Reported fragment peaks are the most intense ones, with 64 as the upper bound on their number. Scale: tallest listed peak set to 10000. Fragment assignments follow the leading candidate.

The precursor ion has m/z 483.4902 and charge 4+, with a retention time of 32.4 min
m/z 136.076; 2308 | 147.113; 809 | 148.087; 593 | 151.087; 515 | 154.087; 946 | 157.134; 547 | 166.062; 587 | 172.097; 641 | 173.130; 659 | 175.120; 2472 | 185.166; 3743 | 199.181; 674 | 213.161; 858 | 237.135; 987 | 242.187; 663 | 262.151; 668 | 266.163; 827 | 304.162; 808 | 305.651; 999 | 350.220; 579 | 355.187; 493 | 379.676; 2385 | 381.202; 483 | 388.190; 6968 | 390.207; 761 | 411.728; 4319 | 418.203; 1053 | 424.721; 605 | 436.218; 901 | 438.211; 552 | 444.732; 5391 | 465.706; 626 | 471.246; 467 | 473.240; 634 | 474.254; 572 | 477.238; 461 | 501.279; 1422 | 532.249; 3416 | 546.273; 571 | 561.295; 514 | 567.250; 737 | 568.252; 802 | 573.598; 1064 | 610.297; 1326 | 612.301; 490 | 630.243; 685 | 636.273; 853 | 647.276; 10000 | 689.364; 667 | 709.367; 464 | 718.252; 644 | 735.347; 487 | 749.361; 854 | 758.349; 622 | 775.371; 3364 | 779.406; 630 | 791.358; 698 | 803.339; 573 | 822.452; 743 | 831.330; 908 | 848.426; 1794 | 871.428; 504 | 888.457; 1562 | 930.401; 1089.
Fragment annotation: y1 (175.120); y2 (304.162); y3 (418.203); y4 (532.249); y5 (647.276); y6 (775.371); y6 2+ (388.190); y7 (888.457); y7 2+ (444.732); y8 2+ (501.279); y13 2+ (791.358); y14 3+ (573.598); b2 (213.161); b3 (350.220); b7 (779.406); b7 2+ (390.207); b8 (930.401); b8 2+ (465.706); y5-NH3 (630.243); y6-NH3 (758.349); y6-NH3 2+ (379.676); y7-NH3 (871.428); y7-NH3 2+ (436.218); y9-NH3 2+ (568.252); b7-H2O 2+ (381.202); a2 (185.166); int. VH (237.135); int. LK (242.187); int. HK (266.163); int. HKGD (438.211)
Peptide call: IVHKGDEC(triox)ILKDNNER (90%)
PTMs: trioxidation on C8
Molecular formula: C78H131N25O30S
Calculated mass: 1929.9214 Da
Mass error: +5.3 ppm
Matched intensity: 66%
Cleavages seen: 11 of 15
Measured neutral mass: 1929.932 Da
Order not fixed by the main ion series: I1-V2, K4-E7

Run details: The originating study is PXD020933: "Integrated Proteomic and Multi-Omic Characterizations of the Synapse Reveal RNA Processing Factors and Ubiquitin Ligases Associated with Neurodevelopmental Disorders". The study's record names Homo sapiens and Mus musculus. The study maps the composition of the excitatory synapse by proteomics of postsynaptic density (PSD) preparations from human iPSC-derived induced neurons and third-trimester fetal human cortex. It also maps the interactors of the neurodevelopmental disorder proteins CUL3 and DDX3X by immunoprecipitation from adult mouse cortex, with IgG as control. The sample: material: cortex; genotype: wild type; treatment: immunoprecipitation with anti-CUL3; time: adult; extract: immunoprecipitate. Digestion protease: trypsin. Setup: Q Exactive, HCD.